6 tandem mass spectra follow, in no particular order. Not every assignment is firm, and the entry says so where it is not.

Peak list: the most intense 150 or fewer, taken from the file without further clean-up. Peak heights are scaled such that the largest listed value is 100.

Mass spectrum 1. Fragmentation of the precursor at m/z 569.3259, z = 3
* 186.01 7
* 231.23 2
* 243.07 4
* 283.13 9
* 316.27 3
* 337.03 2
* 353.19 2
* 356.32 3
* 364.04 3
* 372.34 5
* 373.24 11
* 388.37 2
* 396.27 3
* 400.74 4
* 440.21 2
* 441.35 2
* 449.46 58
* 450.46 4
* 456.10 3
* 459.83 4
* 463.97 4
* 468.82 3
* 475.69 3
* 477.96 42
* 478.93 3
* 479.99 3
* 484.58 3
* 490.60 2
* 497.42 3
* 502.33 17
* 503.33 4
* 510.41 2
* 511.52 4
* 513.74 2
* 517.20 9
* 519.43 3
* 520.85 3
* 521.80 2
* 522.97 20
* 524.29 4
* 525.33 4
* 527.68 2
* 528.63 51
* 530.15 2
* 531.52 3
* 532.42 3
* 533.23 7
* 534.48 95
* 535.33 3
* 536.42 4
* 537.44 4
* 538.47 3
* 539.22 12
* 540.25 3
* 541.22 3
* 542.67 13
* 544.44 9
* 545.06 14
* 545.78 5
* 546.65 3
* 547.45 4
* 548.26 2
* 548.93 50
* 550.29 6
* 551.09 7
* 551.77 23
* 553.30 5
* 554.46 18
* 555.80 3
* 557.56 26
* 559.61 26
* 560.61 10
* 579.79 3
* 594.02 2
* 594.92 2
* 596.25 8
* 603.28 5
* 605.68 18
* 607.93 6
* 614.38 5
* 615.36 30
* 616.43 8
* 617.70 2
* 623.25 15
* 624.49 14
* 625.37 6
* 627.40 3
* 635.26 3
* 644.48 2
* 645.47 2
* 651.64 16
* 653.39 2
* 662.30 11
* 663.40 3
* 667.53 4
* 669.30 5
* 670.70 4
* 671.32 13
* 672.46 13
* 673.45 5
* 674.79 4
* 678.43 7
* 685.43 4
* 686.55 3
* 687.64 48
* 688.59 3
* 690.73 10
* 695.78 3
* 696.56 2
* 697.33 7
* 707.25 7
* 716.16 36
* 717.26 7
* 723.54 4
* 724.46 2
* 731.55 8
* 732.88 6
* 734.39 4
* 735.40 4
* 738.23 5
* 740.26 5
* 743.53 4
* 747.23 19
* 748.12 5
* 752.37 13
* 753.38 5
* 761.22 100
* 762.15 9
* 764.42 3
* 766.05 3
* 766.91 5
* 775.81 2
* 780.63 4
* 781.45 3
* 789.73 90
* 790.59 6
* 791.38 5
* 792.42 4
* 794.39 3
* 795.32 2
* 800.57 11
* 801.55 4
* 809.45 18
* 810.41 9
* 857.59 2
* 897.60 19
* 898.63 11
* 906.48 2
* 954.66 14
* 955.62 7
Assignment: K(+57.02)FESLFPGKLEVVR
Assignment confidence: 0.40
Runners-up: (+57.02)-KFESLFPGKLEVVR (prob. 0.20); KFE(+57.02)SLFPGKLEVVR (prob. 0.05)
These differ only in where the modification sits.
Peaks accounted for under the best match: 761.22 y13++; 449.46 y8++; 687.64 y12++; 615.36 y5; 522.97 y9++; 897.60 y8; 809.45 b6; 502.33 y4; 662.30 b5; 898.63 y8 M+1; 373.24 y3; 800.57 y7; 810.41 b6 M+1; 616.43 y5 M+1; 503.33 y4 M+1; 743.53 y6; 801.55 y7 M+1; 663.40 b5 M+1; 906.48 b7

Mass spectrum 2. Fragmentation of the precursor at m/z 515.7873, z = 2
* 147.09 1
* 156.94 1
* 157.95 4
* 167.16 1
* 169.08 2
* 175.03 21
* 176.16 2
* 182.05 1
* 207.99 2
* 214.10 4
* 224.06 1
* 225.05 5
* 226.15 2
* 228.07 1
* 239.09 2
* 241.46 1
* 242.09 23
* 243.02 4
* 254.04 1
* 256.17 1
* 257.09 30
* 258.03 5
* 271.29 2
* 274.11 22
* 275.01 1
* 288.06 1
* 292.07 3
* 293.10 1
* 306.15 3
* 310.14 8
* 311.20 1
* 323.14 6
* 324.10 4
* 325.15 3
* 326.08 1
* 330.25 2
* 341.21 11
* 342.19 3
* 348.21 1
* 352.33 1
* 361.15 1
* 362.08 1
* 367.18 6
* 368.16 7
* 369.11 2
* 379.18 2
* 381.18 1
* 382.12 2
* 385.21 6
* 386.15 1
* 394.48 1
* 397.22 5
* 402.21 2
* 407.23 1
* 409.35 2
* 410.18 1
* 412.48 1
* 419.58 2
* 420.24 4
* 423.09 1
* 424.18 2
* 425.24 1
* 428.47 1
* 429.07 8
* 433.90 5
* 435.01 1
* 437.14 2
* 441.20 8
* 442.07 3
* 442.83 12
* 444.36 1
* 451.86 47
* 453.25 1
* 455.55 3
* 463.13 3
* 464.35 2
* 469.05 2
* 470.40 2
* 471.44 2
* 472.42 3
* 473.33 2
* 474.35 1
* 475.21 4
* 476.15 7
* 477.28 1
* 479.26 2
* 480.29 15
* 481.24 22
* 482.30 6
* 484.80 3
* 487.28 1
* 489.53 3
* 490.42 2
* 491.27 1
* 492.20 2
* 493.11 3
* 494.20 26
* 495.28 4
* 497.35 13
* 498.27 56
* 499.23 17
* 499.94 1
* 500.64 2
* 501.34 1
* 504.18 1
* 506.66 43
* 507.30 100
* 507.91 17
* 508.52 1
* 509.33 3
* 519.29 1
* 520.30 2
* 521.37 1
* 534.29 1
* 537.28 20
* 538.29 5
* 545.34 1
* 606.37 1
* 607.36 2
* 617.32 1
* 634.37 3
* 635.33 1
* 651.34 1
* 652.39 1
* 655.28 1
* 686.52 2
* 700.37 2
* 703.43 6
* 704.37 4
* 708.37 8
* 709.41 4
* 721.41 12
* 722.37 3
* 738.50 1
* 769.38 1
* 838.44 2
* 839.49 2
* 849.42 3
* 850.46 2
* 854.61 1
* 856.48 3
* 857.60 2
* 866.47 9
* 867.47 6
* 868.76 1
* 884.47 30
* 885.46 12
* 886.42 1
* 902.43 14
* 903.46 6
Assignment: KH(+57.02)TLPSYK
Assignment confidence: 0.75
Peaks accounted for: 451.86 y7++; 506.66 parent-H2O++; 884.47 b7; 494.20 y4; 537.28 b4; 902.43 y7; 442.83 b7++ or y7-H2O++; 721.41 b6; 866.47 b7-H2O; 310.14 y2; 708.37 y6; 903.46 y7 M+1; 703.43 b6-H2O; 323.14 b2; 397.22 y3; 538.29 b4 M+1; 495.28 y4 M+1; 709.41 y6 M+1; 634.37 b5; 856.48 a7; 722.37 b6 M+1; 509.33 a4; 306.15 b2-NH3; 520.30 b4-NH3; 424.18 b3; 607.36 y5; 635.33 b5 M+1; 521.37 b4-NH3 M+1

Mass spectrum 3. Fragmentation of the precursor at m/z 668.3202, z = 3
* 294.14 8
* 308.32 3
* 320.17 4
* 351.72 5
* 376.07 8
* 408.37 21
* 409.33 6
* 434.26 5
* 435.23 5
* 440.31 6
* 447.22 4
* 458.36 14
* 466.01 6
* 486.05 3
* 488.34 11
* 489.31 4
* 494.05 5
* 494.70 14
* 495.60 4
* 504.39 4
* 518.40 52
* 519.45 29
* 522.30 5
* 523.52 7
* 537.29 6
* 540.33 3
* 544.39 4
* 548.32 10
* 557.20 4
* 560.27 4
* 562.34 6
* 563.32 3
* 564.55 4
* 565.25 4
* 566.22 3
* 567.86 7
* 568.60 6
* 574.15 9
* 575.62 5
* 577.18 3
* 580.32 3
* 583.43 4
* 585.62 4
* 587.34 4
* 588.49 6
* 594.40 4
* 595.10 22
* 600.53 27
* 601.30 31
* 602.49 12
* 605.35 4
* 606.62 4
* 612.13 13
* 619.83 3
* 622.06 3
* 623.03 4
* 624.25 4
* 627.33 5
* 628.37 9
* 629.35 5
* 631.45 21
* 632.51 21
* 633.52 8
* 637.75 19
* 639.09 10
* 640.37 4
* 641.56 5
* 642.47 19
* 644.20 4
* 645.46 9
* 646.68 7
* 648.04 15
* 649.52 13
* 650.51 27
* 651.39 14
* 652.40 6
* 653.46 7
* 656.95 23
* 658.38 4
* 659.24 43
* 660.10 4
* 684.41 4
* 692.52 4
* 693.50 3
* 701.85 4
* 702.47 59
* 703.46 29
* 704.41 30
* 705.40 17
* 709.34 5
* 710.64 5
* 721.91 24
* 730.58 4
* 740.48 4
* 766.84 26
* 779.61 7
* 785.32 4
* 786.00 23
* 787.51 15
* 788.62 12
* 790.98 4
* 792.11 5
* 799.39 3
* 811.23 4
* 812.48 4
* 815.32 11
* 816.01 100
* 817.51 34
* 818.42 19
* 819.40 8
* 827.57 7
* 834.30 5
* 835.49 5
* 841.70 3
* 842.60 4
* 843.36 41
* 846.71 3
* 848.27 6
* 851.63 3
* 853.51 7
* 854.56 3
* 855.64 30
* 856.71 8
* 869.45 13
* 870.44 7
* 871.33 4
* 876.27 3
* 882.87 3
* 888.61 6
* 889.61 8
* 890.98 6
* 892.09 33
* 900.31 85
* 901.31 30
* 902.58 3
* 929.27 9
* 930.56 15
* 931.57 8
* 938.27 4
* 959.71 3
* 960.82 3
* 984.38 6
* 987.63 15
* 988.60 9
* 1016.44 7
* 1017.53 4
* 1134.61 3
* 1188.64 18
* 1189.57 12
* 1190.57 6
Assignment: GFNDKFC(+57.02)FGDITIH(+57.02)FK
Assignment confidence: 0.90
Peaks accounted for: 900.31 y14++; 702.47 y5; 843.36 y13++; 601.30 y4; 855.64 b14++; 703.46 y5 M+1; 600.53 y14+++; 595.10 b10++; 408.37 y6++; 642.47 b11-H2O++; 1188.64 b10; 930.56 y7; 648.04 y10++; 987.63 y8; 494.70 y8++; 649.52 y15+++; 869.45 b7; 1189.57 b10 M+1; 602.49 y4 M+1; 488.34 y3; 815.32 y6; 988.60 y8 M+1; 929.27 b15++; 294.14 y2; 931.57 y7 M+1; 870.44 b7 M+1; 1016.44 b8; 434.26 b4; 709.34 b6; 489.31 y3 M+1; 1017.53 b8 M+1; 1134.61 y9

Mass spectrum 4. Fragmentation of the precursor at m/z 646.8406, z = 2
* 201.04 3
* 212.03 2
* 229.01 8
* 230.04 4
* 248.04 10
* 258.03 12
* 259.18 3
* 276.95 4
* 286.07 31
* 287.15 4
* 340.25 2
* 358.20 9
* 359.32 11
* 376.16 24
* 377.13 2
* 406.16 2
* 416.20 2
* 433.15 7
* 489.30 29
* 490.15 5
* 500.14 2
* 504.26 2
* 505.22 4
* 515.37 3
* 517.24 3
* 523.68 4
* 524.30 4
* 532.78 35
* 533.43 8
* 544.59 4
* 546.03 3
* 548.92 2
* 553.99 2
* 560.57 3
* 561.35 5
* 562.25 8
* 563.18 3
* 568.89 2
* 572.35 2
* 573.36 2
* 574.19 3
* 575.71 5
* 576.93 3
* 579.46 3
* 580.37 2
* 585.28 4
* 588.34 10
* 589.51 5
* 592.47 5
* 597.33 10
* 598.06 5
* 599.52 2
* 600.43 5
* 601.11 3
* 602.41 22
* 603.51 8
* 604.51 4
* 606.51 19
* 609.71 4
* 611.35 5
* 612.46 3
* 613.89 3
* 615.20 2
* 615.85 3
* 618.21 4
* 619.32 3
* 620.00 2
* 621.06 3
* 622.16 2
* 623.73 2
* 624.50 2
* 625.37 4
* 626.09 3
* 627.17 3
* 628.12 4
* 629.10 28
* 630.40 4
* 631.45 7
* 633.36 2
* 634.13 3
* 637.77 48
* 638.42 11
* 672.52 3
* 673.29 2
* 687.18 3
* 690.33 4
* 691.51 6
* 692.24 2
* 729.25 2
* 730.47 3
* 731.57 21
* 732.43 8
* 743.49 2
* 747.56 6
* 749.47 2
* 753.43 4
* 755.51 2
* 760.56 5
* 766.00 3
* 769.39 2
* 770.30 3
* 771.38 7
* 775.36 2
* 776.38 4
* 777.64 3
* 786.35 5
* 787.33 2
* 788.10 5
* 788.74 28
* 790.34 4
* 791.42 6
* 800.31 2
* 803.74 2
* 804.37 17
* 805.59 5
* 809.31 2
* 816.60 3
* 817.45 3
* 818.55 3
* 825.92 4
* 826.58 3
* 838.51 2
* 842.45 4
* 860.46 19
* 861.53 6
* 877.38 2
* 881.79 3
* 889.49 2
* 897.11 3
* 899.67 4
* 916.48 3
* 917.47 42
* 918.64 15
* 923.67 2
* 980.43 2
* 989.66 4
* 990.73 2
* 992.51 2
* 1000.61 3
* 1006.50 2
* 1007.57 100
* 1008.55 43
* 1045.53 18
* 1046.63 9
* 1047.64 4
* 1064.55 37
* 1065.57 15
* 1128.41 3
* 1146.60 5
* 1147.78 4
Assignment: VE(+57.02)FEELLQTK
Assignment confidence: 0.30
Runners-up: (+57.02)-VEFEELLQTK (prob. 0.25); VEFEE(+57.02)LLQTK (prob. 0.05)
These differ only in where the modification sits.
Peaks accounted for under the best match: 1007.57 y8; 637.77 parent-H2O++; 1008.55 y8 M+1; 917.47 b7; 286.07 b2; 489.30 y4; 376.16 y3; 602.41 y5; 731.57 y6; 860.46 y7; 1045.53 b8; 804.37 b6; 918.64 b7 M+1; 258.03 a2; 248.04 y2; 597.33 y9++; 588.34 y9-H2O++; 1046.63 b8 M+1; 358.20 y3-H2O; 562.25 b4; 732.43 y6 M+1; 603.51 y5 M+1; 433.15 b3; 861.53 y7 M+1; 1146.60 b9; 490.15 y4 M+1; 786.35 b6-H2O; 1147.78 b9 M+1; 842.45 y7-H2O; 563.18 b4 M+1; 377.13 y3 M+1; 787.33 b6-H2O M+1

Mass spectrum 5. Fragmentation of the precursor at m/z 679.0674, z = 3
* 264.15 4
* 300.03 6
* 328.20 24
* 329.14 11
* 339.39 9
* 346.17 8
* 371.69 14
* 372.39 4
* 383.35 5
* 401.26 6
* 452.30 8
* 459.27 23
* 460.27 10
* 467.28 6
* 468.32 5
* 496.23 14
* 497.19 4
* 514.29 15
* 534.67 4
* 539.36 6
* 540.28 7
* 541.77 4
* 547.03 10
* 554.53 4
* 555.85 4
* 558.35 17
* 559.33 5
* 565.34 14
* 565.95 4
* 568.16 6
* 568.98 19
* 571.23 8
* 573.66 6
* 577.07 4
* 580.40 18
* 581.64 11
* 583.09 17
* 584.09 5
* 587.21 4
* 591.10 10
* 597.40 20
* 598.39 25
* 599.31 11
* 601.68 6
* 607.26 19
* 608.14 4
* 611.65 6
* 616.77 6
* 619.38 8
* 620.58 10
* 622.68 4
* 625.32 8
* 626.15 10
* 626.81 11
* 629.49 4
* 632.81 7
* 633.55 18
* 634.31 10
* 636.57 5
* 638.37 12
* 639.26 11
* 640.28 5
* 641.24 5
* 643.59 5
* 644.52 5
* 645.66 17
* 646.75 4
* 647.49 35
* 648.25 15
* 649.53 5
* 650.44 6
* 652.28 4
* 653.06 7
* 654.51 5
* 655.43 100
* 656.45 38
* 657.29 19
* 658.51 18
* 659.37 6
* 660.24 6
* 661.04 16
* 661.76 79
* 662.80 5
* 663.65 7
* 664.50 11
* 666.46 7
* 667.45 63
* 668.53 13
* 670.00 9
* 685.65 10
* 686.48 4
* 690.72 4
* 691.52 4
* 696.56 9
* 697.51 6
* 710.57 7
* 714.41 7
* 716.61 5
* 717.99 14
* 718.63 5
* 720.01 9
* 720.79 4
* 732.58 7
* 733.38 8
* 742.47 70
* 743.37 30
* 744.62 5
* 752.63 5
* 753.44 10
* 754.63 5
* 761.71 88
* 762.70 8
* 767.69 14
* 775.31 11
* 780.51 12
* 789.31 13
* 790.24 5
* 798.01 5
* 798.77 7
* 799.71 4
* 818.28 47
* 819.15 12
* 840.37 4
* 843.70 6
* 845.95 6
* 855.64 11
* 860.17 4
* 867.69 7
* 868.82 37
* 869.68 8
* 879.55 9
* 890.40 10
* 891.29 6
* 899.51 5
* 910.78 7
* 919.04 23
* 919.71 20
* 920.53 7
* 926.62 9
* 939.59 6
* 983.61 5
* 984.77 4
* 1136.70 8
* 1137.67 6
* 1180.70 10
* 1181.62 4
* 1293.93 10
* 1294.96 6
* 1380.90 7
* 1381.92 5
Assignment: unidentified

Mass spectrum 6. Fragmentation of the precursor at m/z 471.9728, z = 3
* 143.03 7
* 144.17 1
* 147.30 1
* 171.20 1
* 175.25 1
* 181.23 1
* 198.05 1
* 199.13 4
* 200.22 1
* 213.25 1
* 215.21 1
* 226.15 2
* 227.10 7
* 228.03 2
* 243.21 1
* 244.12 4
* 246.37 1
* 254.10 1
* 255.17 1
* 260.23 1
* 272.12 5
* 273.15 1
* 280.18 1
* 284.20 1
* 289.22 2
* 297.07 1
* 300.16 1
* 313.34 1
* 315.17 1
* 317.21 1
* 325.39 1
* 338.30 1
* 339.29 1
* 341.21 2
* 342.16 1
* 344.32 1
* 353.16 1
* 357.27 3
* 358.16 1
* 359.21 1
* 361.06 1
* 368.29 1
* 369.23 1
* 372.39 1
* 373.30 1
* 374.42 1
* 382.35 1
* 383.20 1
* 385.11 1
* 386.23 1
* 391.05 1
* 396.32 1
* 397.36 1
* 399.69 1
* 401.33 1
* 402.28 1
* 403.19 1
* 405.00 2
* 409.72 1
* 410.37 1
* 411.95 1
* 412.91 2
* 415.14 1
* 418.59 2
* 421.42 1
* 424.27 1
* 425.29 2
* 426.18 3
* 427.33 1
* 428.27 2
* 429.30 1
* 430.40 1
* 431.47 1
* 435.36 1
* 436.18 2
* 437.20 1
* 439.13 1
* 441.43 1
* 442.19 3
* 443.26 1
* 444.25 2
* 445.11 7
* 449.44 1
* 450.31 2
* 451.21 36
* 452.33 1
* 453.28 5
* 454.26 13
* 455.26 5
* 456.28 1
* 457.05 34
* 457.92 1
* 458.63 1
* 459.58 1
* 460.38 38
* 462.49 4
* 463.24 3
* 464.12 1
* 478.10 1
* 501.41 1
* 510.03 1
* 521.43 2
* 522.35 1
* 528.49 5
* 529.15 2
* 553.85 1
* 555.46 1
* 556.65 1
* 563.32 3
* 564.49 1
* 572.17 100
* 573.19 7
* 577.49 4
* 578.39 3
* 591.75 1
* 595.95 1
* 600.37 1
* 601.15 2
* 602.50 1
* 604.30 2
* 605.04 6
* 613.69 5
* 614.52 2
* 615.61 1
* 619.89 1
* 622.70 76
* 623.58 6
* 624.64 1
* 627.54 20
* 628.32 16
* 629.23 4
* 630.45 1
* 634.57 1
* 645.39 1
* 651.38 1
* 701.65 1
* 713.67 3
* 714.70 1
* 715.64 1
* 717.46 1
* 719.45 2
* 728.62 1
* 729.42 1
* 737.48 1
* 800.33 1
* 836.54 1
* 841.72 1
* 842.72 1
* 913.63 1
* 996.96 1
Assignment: (+57.02)-ITSTLQVLKLIK
Assignment confidence: 0.85
Peaks accounted for: 572.17 y10++; 622.70 y11++; 460.38 b4; 457.05 b8++; 143.03 a1; 272.12 b2; 528.49 y9++; 244.12 a2; 442.19 b4-H2O; 357.27 y6++; 713.67 y6; 714.70 y6 M+1

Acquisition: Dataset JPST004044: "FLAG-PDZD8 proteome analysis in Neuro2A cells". Taxon: Mus musculus. FLAG immunopurification from whole cell extracts, SDS-PAGE with silver staining, shotgun LC-MS/MS on an LTQ Orbitrap. The sample was digested using trypsin. The instrument was LTQ Orbitrap. Low-resolution MS/MS; allow 0.5 m/z on fragment masses.